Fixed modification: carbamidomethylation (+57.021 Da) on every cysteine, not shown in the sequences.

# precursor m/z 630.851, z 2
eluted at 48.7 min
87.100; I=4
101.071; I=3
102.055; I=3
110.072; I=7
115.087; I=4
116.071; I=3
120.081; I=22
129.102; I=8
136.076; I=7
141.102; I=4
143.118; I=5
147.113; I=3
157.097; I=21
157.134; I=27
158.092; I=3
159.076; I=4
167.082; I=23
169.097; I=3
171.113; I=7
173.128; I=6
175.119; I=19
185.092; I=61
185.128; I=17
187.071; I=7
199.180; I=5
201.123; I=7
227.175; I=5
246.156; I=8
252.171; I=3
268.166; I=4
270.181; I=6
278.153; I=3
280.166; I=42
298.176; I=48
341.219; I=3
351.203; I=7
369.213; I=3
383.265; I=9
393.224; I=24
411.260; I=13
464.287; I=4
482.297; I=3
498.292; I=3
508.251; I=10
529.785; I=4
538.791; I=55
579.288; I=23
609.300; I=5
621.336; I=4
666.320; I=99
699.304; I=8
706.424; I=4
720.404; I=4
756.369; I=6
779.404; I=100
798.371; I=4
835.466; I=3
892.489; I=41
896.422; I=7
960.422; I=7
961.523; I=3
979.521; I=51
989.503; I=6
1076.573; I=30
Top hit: LAPSILSADFAR (50%) or IAPSILSADFAR (50%)
Leucine and isoleucine cannot be told apart here.
Matched peaks under the best match: 175.12 (y1 +R) | 246.16 (y2 +A) | 393.22 (y3 +F) | 508.25 (y4 +D) | 579.29 (y5 +A) | 666.32 (y6 +S) | 779.40 (y7 +L) | 892.49 (y8 +I) | 979.52 (y9 +S) | 1076.57 (y10 +P) | 538.79 (y10^2) | 185.13 (b2 +LA) | 369.21 (b4 +PS) | 482.30 (b5 +I) | 158.09 (y1-NH3) | 529.79 (y10-H2O^2) | 351.20 (b4-H2O) | 464.29 (b5-H2O) | 157.13 (a2) | 341.22 (a4) | 141.10 (internal AP-CO) | 157.10 (internal PS-CO) | 159.08 (internal SA) | 167.08 (internal PS-H2O) | 169.10 (internal AP) | 173.13 (internal SI-CO) | 185.09 (internal PS) | 187.07 (internal AD) | 199.18 (internal IL-CO) | 201.12 (internal SI) | 227.18 (internal IL) | 280.17 (internal PSI-H2O) | 298.18 (internal PSI) | 411.26 (internal PSIL) | 498.29 (internal PSILS) | 120.08 (imm(F))

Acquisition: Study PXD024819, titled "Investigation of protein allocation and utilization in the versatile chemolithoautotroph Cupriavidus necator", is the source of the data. The biological material was derived from Cupriavidus necator H16. Conditions of this sample: strain: H16 (DSM 428); genome: GCA_000009285.2; material: whole cells; setting: chemostat steady state; medium: minimal medium, ammonium limitation (fructose carbon source); dilution rate: 0.20 per hour. Cleavage enzyme: trypsin. Precursors were fragmented using HCD; instrument: Q Exactive HF.